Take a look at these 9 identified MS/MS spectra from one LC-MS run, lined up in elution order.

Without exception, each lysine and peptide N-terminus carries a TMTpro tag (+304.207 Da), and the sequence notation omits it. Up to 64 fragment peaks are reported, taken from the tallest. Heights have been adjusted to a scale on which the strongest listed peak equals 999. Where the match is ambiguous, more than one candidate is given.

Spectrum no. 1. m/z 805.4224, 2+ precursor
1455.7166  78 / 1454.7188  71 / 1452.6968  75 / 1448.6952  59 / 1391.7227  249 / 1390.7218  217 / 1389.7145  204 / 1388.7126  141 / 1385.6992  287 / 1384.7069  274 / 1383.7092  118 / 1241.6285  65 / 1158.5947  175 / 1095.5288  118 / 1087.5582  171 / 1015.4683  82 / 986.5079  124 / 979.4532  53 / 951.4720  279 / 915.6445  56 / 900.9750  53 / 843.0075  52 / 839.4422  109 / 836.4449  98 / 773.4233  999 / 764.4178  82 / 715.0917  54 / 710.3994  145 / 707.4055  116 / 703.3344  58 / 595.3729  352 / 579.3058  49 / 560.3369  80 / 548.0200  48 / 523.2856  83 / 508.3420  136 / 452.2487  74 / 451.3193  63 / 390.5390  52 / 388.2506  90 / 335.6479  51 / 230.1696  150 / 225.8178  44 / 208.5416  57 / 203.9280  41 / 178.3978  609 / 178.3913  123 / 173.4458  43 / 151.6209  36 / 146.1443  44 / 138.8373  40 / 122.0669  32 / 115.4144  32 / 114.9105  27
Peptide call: M[Oxidation]ATFEDSGK, probability 99%
Modifications: oxidation on M1 | Monoisotopic mass: 1608.8315 Da | Matched intensity: 46%
Fragment ions: p-CH4SO^2+ (773.4233); y3 (595.3729); b6-CH4SO (951.4720); y8 (1158.5947); y7 (1087.5582); y4 (710.3994); y2 (508.3420); y6 (986.5079); b8-CH4SO (1095.5288); b4-CH4SO (707.4055); y5 (839.4422); b5-CH4SO (836.4449); b2 (523.2856); b6 (1015.4683); b3-CH4SO (560.3369); b1 (452.2487); y1 (451.3193)

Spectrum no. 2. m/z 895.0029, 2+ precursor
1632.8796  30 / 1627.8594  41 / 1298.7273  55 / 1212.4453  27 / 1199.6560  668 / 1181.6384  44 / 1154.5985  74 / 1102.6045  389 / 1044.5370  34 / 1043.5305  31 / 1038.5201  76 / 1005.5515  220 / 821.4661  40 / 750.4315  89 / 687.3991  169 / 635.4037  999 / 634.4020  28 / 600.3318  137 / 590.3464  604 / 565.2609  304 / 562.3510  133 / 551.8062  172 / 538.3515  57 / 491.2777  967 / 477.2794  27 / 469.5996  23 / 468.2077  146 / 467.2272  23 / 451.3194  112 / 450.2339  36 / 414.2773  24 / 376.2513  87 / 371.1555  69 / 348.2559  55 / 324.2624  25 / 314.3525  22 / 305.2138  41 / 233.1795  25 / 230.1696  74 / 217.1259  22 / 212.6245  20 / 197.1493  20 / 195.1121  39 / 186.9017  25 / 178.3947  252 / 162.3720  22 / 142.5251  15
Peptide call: ADVPPPSADPSK, probability 99%
Modifications: only the fixed ones | Monoisotopic mass: 1787.9915 Da | Matched intensity: 87%
Fragment ions: y3 (635.4037); b2 (491.2777); y9 (1199.6560); b3 (590.3464); y8 (1102.6045); internal-PPPSAD (565.2609); y7 (1005.5515); y8^2+ (551.8062); b4 (687.3991); internal-PPSAD (468.2077); y9^2+ (600.3318); a3 (562.3510); y1 (451.3194); y4 (750.4315); b1 (376.2513); b9 (1154.5985); internal-PSAD (371.1555); y2 (538.3515); a1 (348.2559); y10 (1298.7273); y9-H2O (1181.6384); whole tag (305.2138); y5 (821.4661); internal-PP (195.1121); internal-PPPSA (450.2339)

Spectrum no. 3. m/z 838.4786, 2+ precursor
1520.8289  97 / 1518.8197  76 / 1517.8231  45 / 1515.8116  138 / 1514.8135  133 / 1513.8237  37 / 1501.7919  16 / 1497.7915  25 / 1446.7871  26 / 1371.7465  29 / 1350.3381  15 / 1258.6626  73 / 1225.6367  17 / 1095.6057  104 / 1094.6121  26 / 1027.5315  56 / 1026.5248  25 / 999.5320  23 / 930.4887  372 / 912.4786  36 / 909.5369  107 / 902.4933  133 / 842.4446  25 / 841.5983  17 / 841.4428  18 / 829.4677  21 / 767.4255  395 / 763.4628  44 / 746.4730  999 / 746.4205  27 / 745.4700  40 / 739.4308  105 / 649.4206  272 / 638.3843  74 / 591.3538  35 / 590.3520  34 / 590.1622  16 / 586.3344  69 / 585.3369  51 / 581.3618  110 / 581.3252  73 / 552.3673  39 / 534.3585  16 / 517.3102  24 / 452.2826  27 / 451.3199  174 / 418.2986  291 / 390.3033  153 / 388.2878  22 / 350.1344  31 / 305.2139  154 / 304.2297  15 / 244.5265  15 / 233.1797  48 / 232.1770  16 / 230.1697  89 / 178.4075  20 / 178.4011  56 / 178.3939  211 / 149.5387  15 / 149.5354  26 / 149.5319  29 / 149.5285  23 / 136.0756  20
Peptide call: IYGEYPPTK, probability 99%
Modifications: only the fixed ones | Monoisotopic mass: 1674.9478 Da | Matched intensity: 67%
Fragment ions: y4 (746.4730); b4 (767.4255); b5 (930.4887); b1 (418.2986); y3 (649.4206); y1 (451.3199); whole tag (305.2139); a1 (390.3033); a5 (902.4933); b2 (581.3618); y5 (909.5369); a4 (739.4308); y7 (1095.6057); b3 (638.3843); y8 (1258.6626); y2 (552.3673); b5-H2O (912.4786); internal-YGE (350.1344); p-H2O^2+ (829.4677); imm. Y (136.0756); b8 (1225.6367); y2-H2O (534.3585)

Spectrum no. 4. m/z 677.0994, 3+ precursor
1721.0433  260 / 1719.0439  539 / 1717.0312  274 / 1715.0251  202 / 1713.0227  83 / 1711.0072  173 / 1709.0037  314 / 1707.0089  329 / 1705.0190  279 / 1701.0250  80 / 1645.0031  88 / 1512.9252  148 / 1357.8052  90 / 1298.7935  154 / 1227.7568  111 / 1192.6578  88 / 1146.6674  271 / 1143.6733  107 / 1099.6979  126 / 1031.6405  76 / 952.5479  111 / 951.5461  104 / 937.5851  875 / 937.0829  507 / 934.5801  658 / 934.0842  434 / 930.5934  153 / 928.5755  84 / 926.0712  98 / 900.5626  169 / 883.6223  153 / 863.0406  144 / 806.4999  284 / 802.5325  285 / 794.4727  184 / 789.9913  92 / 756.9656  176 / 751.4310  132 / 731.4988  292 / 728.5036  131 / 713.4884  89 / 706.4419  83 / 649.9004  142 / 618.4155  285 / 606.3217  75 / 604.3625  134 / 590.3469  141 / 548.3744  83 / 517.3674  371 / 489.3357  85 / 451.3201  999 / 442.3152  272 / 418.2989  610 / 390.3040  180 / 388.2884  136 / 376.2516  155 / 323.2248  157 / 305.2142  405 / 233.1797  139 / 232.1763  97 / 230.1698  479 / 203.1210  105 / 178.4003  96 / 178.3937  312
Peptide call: LVTLAQTDKK, probability 99%
Modifications: only the fixed ones | Monoisotopic mass: 2028.2765 Da | Matched intensity: 40%
Fragment ions: y1 (451.3201); b1 (418.2989); whole tag (305.2142); b2 (517.3674); b4 (731.4988); b5 (802.5325); b3 (618.4155); y9^2+ (806.4999); y2^2+ (442.3152); b8 (1146.6674); a1 (390.3040); y8^2+ (756.9656); y6 (1298.7935); b6 (930.5934); y2 (883.6223); y8 (1512.9252); y6^2+ (649.9004); y4 (1099.6979); y5 (1227.7568); b9^2+ (789.9913); b4-H2O (713.4884); y7^2+ (706.4419); b7 (1031.6405)

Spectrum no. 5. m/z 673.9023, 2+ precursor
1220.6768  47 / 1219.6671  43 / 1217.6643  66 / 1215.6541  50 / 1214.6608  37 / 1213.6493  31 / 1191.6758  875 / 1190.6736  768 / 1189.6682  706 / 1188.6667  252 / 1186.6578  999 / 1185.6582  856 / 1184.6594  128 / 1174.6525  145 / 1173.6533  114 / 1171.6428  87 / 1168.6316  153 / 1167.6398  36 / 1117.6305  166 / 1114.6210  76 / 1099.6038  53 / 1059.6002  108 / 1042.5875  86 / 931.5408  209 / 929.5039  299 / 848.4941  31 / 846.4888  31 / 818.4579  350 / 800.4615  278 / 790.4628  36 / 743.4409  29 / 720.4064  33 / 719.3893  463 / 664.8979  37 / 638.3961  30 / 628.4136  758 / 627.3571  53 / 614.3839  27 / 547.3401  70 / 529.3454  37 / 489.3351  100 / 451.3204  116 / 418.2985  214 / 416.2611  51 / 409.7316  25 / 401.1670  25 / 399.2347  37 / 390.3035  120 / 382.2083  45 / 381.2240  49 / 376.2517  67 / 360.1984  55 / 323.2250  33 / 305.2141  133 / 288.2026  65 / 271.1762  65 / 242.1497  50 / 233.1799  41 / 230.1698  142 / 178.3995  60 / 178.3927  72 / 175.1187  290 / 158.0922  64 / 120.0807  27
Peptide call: IEGDVIQLR, probability 99%
Modifications: only the fixed ones | Monoisotopic mass: 1345.7890 Da | Matched intensity: 35%
Fragment ions: y5 (628.4136); b4 (719.3893); b5 (818.4579); y8 (929.5039); y1 (175.1187); y7 (800.4615); b1 (418.2985); b6 (931.5408); whole tag (305.2141); a1 (390.3035); b7 (1059.6002); b2 (547.3401); y2 (288.2026); y2-NH3 (271.1762); y1-NH3 (158.0922); y3 (416.2611); p-H2O^2+ (664.8979); y3-NH3 (399.2347); y4 (529.3454); a5 (790.4628); y6 (743.4409); internal-EGDV (401.1670)

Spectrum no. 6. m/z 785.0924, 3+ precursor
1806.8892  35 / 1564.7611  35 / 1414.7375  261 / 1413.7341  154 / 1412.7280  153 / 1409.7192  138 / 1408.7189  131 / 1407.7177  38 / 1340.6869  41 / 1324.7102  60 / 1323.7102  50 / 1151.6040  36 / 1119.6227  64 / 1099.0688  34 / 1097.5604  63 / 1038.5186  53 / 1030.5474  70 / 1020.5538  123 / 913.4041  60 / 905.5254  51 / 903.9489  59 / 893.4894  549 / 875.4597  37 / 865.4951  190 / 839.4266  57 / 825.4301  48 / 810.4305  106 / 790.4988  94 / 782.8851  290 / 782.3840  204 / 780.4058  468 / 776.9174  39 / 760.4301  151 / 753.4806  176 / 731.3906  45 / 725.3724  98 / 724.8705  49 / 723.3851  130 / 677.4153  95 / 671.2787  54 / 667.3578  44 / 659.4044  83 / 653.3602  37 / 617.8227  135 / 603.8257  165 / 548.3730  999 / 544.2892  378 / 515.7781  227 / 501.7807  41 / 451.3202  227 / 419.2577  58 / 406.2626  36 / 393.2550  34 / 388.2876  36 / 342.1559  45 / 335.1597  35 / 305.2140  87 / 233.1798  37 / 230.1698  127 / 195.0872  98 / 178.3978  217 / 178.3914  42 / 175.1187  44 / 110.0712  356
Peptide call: TTSEGIHGFVDDLEPK, probability 99%
Modifications: only the fixed ones | Monoisotopic mass: 2352.2458 Da | Matched intensity: 64%
Fragment ions: y2 (548.3730); b6 (893.4894); b5 (780.4058); b8^2+ (544.2892); imm. H (110.0712); b12^2+ iso1 (782.8851); y1 (451.3202); b7^2+ (515.7781); b12^2+ (782.3840); a6 (865.4951); b9^2+ (617.8227); b4 (723.3851); y6 (1020.5538); internal-HG (195.0872); y3 (677.4153); y4 (790.4988); whole tag (305.2140); y3-H2O (659.4044); b7 (1030.5474); y7 (1119.6227); y9 iso1 (1324.7102); y5 (905.5254); y9 (1323.7102); b11^2+ (724.8705); internal-HGF (342.1559); b10^2+ (667.3578); y9-H2O^2+ (653.3602); b1 (406.2626)

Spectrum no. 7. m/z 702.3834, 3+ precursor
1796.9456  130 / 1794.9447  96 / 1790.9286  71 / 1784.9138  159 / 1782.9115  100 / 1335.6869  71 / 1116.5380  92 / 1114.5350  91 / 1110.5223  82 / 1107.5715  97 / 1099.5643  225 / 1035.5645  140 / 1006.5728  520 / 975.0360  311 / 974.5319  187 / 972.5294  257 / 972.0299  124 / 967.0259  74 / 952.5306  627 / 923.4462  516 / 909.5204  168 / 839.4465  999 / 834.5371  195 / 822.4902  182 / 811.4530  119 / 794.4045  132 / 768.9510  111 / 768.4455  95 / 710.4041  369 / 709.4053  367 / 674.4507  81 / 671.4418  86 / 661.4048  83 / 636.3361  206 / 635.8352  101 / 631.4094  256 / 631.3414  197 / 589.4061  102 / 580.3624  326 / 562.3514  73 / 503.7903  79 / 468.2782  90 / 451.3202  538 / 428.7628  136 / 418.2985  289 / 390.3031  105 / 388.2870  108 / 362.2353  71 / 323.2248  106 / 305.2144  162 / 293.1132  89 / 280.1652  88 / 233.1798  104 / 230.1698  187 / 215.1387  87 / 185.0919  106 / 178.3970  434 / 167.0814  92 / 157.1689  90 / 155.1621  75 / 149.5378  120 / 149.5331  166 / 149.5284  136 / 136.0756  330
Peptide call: IYEELM[Oxidation]PSLEEK, probability 99%
Modifications: oxidation on M6 | Monoisotopic mass: 2104.1259 Da | Matched intensity: 49%
Fragment ions: b4 (839.4465); b5 (952.5306); y1 (451.3202); y6 (1006.5728); b3 (710.4041); y3 (709.4053); imm. Y (136.0756); y2 (580.3624); b1 (418.2985); b6 (1099.5643); y4 (822.4902); y5 (909.5204); whole tag (305.2144); b6-CH4SO (1035.5645); a4 (811.4530); internal-PS (185.0919); a1 (390.3031); internal-PS-H2O (167.0814); internal-YE (293.1132); y6^2+ (503.7903); y2-H2O (562.3514)

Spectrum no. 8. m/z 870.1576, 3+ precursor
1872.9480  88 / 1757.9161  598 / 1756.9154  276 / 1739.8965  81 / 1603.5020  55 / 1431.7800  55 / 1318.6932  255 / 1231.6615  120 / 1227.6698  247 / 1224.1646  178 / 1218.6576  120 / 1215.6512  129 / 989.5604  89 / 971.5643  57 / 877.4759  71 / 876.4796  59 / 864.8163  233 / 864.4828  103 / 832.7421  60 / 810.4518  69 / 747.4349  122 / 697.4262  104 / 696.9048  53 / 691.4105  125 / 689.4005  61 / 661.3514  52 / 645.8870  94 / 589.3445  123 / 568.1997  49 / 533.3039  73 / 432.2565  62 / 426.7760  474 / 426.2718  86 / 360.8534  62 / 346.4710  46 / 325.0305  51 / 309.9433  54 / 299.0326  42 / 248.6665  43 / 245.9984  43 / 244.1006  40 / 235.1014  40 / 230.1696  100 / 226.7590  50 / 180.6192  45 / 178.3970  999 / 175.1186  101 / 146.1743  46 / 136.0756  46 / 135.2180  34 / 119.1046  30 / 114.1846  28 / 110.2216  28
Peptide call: KDPNNLSNQLETLTGSIR, probability 99%
Modifications: only the fixed ones | Monoisotopic mass: 2607.4477 Da | Matched intensity: 39%
Fragment ions: b2^2+ (426.7760); y16 (1756.9154); y12 (1318.6932); p-NH3^3+ iso1 (864.8163); b5^2+ (589.3445); y7 (747.4349); y11 (1231.6615); p-NH3^3+ (864.4828); y1 (175.1186); b6^2+ (645.8870); y9 (989.5604); y16-NH3 (1739.8965); y5 (533.3039); b9^2+ (810.4518); y4 (432.2565); b7^2+ (689.4005); y8 (876.4796); y13 (1431.7800)

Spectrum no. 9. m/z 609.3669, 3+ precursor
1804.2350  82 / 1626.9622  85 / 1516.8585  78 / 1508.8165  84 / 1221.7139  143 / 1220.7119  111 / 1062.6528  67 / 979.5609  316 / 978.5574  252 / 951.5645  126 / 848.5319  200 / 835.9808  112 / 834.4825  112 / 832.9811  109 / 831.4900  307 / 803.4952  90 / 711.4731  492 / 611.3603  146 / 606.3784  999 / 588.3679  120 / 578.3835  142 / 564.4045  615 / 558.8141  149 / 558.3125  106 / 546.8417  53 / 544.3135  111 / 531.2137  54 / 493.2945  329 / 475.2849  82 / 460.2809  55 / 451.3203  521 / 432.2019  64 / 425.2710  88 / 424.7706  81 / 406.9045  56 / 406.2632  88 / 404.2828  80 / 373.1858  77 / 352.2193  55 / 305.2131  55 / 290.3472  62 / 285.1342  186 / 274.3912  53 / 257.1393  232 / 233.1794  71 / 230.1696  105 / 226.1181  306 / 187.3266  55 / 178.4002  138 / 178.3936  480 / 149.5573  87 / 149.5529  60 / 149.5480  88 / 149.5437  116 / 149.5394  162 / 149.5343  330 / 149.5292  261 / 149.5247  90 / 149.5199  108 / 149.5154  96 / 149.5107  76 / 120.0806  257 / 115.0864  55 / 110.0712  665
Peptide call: TSIPQFHFLK, probability 99%
Modifications: only the fixed ones | Monoisotopic mass: 1825.0747 Da | Matched intensity: 60%
Fragment ions: b3 (606.3784); imm. H (110.0712); y2 (564.4045); y1 (451.3203); y3 (711.4731); b2 (493.2945); b5 (831.4900); internal-PQ (226.1181); imm. F (120.0806); b6 (978.5574); internal-FH-CO (257.1393); y4 (848.5319); internal-FH (285.1342); y7 iso1 (1221.7139); a3 (578.3835); b3-H2O (588.3679); y7 (1220.7119); b7^2+ (558.3125); a5 (803.4952); b1 (406.2632); y4^2+ iso1 (425.2710); b2-H2O (475.2849); y4^2+ (424.7706); internal-PQF (373.1858); internal-FHF (432.2019); whole tag (305.2131)

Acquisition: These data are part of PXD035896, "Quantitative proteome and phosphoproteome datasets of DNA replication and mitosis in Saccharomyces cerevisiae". Sampled organism(s): Saccharomyces cerevisiae. The study profiles proteome and phosphoproteome changes during S-phase progression and mitotic arrest in budding yeast. Triplicate cultures were synchronized in G1 with alpha factor and released into fresh medium (harvested at 30 and 40 min, early and late S-phase) or into nocodazole (harvested at 90 min, mitotic arrest). Samples were multiplexed with TMT isobaric tags. Sample conditions: strain: W303; material: cells; genotype: wild type; medium: YEPD (yeast extract, peptone, glucose); method: TMT isobaric labelling. Enzyme used for proteolysis: trypsin. Fragmented using HCD.